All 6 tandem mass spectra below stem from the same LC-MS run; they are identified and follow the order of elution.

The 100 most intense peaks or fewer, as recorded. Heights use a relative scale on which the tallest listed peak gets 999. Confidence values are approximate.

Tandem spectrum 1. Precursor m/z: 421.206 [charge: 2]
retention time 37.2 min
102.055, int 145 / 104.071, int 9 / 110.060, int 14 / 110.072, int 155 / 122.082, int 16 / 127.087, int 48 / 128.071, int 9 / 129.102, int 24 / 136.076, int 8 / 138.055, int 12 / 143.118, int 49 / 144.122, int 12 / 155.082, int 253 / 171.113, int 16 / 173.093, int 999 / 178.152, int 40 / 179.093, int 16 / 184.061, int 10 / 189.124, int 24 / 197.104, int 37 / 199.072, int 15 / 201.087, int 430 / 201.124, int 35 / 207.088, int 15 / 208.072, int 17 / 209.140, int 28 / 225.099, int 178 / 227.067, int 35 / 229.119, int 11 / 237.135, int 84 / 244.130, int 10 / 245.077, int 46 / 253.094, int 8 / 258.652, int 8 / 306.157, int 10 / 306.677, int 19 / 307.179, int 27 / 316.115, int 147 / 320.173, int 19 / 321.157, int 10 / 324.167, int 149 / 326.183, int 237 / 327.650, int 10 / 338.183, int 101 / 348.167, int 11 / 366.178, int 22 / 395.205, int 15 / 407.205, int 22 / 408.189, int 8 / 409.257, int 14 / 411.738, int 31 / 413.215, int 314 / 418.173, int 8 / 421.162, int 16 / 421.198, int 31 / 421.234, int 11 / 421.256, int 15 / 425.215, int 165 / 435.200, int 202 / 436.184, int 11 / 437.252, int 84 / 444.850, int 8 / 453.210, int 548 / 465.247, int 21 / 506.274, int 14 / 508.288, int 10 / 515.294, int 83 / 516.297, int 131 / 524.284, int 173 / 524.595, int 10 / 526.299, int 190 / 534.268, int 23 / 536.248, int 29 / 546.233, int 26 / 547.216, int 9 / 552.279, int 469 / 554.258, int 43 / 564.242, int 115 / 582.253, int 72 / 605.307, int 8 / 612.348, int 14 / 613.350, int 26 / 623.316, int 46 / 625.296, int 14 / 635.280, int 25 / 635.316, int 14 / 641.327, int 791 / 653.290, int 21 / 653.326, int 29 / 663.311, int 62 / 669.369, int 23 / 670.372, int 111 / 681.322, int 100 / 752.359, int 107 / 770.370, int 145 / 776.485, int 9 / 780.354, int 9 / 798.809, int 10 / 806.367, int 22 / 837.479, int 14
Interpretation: AEDLSHVA (high)
Marked peaks: 102.055 immonium E; 110.072 immonium H; 171.113 y2-H2O; 173.093 a2; 189.124 y2; 197.104 internal-SH-CO; 201.087 b2; 201.124 internal-LS; 207.088 internal-SH-H2O; 209.140 internal-HV-CO; 225.099 internal-SH; 227.067 internal-ED-H2O; 229.119 internal-DL; 237.135 internal-HV; 245.077 internal-ED; 306.157 internal-SHV-H2O; 316.115 b3; 320.173 internal-LSH-H2O; 324.167 internal-SHV; 326.183 y3; 338.183 internal-LSH; 395.205 y4-H2O; 413.215 y4; 437.252 internal-LSHV; 453.210 internal-DLSH; 508.288 y5-H2O; 526.299 y5; 623.316 y6-H2O; 625.296 a6; 635.280 b6-H2O; 641.327 y6; 653.290 b6; 752.359 b7; 770.370 y7

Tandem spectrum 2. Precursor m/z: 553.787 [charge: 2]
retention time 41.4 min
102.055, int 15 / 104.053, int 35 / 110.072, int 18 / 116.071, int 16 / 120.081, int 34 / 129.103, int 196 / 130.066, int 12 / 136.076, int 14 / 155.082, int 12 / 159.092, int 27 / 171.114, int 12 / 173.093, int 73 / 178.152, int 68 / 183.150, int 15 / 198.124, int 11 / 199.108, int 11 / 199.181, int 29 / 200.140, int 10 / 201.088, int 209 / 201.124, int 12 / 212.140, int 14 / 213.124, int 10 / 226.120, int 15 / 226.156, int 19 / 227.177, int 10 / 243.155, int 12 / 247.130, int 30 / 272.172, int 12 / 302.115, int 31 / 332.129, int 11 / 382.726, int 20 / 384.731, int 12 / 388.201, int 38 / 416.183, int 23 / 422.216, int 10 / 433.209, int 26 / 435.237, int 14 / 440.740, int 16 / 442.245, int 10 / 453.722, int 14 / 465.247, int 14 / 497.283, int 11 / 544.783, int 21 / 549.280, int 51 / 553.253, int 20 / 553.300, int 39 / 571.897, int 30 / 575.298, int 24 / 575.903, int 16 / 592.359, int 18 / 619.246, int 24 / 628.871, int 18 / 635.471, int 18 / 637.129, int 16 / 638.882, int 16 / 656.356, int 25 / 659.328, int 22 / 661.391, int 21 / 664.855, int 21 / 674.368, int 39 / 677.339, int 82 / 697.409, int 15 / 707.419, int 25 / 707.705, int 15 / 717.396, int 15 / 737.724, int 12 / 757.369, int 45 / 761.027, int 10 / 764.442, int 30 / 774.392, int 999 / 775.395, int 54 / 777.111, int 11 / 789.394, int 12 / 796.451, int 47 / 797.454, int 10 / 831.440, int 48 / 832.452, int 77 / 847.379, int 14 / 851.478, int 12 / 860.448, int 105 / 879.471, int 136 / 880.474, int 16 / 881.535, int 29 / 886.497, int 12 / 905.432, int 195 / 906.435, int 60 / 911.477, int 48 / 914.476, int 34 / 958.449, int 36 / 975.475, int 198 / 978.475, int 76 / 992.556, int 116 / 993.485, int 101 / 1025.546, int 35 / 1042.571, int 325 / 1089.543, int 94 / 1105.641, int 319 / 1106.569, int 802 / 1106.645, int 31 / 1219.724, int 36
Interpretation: KM[Oxidation]NGKVWDL (fairly high)
Marked peaks: 104.053 immonium M; 159.092 immonium W; 212.140 b2-CH4SO; 247.130 y2; 422.216 b7-NH3++; 433.209 y3; 544.783 precursor-H2O++; 575.298 b5; 656.356 b6-H2O; 674.368 b6; 717.396 y6; 796.451 b7-CH4SO; 797.454 b7-CH4SO 13C; 831.440 y7; 832.452 a7; 860.448 b7; 911.477 b8-CH4SO; 914.476 y8-CH4SO; 958.449 b8-NH3; 975.475 b8; 978.475 y8; 1106.569 precursor
Probably co-isolated: AEMPQNYRP (2+, m/z 553.26): 116.071 y1; 201.088 b2; 272.172 y2; 332.129 b3; 435.237 y3; 549.280 y4; 677.339 y5; 774.392 y6; 905.432 y7

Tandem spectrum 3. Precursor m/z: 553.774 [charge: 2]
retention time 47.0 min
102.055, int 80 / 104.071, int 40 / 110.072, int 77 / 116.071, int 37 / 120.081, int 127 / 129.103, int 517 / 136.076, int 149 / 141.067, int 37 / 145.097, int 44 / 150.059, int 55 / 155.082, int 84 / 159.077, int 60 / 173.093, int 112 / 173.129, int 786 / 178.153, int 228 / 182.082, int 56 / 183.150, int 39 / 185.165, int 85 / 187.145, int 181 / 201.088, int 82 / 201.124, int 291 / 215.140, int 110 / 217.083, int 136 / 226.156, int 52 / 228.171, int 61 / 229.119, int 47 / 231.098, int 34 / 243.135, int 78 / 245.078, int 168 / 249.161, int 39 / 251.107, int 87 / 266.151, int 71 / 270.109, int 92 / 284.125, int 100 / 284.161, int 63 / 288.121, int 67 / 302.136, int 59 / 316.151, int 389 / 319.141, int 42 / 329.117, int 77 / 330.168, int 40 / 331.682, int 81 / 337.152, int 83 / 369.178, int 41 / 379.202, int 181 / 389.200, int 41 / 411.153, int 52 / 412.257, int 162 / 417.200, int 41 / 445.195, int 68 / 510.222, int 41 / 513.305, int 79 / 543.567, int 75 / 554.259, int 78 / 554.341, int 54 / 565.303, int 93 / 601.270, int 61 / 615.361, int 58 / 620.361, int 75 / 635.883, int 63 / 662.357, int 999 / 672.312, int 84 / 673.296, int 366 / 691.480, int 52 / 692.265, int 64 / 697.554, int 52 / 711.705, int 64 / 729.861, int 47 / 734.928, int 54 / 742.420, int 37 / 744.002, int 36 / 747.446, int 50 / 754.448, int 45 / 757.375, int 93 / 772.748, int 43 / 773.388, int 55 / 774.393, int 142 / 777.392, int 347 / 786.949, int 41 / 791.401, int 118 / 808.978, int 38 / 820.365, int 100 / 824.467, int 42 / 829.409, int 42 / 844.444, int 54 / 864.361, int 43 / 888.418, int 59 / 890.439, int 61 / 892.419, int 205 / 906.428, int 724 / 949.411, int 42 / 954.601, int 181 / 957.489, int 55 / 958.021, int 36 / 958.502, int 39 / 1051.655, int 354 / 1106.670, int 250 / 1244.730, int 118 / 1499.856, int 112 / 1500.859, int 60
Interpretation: SLDEPSVKTM (high)
Marked peaks: 102.055 immonium E; 150.059 y1; 173.129 a2; 201.124 b2; 251.107 y2; 266.151 internal-PSV-H2O; 284.161 internal-PSV; 316.151 b3; 331.682 y6++; 379.202 y3; 412.257 internal-PSVK; 417.200 a4; 445.195 b4; 513.305 internal-PSVKT; 565.303 y5; 662.357 y6; 773.388 y7-H2O; 791.401 y7; 888.418 y8-H2O; 906.428 y8; 957.489 b9

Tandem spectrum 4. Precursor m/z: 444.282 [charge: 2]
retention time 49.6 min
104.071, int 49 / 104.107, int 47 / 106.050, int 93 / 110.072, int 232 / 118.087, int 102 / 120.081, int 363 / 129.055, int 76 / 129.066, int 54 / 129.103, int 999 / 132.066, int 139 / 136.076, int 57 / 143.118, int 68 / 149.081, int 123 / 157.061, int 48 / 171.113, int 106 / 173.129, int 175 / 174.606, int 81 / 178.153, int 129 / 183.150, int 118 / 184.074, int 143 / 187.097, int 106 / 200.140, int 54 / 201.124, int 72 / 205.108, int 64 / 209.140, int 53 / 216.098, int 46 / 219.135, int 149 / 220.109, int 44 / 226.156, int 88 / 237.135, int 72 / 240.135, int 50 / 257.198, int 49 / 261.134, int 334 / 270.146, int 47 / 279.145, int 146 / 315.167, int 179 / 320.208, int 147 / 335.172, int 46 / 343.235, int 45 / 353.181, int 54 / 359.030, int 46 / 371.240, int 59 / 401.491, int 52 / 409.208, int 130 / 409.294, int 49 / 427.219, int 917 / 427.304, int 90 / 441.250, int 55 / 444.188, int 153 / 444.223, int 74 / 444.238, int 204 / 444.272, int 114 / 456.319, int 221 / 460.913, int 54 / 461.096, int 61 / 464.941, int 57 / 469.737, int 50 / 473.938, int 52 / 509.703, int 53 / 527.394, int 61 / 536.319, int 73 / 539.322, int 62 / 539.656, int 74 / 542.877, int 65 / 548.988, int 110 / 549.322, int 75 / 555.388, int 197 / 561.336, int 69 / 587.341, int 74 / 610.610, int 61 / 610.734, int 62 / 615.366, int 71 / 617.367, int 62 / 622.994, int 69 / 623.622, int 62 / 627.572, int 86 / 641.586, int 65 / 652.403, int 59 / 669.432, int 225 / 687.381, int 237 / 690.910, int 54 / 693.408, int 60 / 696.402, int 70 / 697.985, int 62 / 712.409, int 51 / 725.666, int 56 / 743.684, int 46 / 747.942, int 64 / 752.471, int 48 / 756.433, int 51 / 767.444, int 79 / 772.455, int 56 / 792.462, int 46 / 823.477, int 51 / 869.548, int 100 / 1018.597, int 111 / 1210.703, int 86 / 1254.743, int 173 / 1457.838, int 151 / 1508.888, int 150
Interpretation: KLTIVNTV (fairly high)
Marked peaks: 118.087 y1; 201.124 y2-H2O; 219.135 y2; 315.167 y3-H2O; 343.235 b3; 456.319 b4; 527.394 a5; 555.388 b5; 652.403 b6-NH3; 669.432 b6; 752.471 b7-H2O

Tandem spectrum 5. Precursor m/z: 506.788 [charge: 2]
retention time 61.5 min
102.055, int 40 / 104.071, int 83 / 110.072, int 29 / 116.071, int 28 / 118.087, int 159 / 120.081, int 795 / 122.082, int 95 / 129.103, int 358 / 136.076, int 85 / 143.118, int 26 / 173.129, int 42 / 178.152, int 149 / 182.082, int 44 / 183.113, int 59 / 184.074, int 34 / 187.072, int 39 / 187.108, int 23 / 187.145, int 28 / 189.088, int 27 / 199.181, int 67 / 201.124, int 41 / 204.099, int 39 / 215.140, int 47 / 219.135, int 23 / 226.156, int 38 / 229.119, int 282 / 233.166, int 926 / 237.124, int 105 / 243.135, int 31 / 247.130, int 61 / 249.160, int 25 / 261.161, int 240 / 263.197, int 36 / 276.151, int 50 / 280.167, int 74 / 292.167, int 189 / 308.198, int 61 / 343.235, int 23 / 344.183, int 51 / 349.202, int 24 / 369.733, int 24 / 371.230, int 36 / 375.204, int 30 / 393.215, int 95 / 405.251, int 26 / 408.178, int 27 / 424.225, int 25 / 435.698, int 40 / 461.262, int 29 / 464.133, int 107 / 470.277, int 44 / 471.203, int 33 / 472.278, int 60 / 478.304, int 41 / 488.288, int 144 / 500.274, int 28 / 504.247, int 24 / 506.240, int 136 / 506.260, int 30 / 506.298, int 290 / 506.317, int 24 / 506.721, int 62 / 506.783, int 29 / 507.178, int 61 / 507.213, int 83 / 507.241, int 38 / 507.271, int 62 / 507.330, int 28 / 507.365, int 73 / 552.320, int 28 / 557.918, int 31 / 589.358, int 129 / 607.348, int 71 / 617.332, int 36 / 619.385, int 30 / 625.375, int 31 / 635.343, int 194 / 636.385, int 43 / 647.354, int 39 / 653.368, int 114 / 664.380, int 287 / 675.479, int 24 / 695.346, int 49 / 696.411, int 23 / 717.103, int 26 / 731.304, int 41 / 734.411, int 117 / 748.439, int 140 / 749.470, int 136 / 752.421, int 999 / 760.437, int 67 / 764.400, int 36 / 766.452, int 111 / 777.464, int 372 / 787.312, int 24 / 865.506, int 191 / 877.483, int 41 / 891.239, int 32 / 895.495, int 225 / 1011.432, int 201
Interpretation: FLYKTIEV (high)
Marked peaks: 102.055 immonium E; 118.087 y1; 120.081 immonium F; 136.076 immonium Y; 187.145 internal-TI-CO; 215.140 internal-TI; 229.119 y2-H2O; 233.166 a2; 243.135 internal-IE; 247.130 y2; 261.161 b2; 292.167 internal-YK; 343.235 internal-KTI; 344.183 internal-TIE; 375.204 internal-YKT-H2O; 393.215 internal-YKT; 405.251 internal-LYK; 424.225 b3; 461.262 y4; 472.278 internal-KTIE; 506.298 internal-LYKT; 552.320 b4; 589.358 y5; 625.375 a5; 653.368 b5; 734.411 y6-H2O; 748.439 b6-H2O; 752.421 y6; 766.452 b6; 865.506 y7; 877.483 b7-H2O; 895.495 b7

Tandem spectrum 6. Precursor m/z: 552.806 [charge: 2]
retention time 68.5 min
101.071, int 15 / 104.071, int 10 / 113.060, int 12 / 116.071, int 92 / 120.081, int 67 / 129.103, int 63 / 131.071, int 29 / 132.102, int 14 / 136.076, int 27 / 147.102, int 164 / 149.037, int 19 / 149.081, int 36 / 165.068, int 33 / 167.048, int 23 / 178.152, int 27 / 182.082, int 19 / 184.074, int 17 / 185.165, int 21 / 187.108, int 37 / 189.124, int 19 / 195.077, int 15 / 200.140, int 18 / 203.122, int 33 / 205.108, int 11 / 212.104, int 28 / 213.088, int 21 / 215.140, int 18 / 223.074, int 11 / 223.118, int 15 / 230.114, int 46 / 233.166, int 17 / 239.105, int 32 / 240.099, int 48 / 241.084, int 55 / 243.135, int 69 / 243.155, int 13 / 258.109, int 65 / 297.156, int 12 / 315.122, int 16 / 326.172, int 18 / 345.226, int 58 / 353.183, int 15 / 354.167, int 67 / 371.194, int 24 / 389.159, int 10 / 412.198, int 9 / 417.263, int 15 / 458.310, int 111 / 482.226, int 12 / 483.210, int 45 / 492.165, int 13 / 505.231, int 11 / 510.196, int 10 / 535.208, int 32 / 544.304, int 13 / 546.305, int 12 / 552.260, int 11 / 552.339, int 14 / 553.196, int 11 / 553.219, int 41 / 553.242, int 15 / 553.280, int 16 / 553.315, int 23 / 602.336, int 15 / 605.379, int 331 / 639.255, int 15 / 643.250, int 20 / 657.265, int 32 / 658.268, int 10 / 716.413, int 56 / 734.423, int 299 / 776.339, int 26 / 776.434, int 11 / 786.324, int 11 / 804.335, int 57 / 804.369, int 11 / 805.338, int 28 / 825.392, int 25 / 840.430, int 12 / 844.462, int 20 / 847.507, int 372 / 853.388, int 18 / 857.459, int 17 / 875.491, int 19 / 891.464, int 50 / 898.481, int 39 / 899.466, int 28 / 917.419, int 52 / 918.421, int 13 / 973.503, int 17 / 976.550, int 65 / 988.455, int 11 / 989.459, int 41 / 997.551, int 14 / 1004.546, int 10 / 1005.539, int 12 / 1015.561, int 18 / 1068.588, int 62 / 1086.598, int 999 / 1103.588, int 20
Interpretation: QELEFLRVA (high)
Marked peaks: 101.071 a1; 120.081 immonium F; 189.124 y2; 215.140 internal-EL-CO; 230.114 a2; 240.099 b2-H2O; 241.084 b2-NH3; 243.135 internal-EL; 258.109 b2; 345.226 y3; 353.183 b3-H2O; 354.167 b3-NH3; 371.194 b3; 417.263 internal-FLR; 458.310 y4; 482.226 b4-H2O; 483.210 b4-NH3; 546.305 internal-EFLR; 605.379 y5; 716.413 y6-H2O; 734.423 y6; 847.507 y7; 898.481 b7-H2O; 899.466 b7-NH3; 976.550 y8; 997.551 b8-H2O; 1015.561 b8

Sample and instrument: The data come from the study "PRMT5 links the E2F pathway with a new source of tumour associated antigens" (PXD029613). In terms of species, the sample is from Homo sapiens. Recorded for this sample: strain: HCT116; material: colon cancer cells. A protease was not used on the sample before the peptides were measured. Source instrument: Orbitrap Fusion Lumos.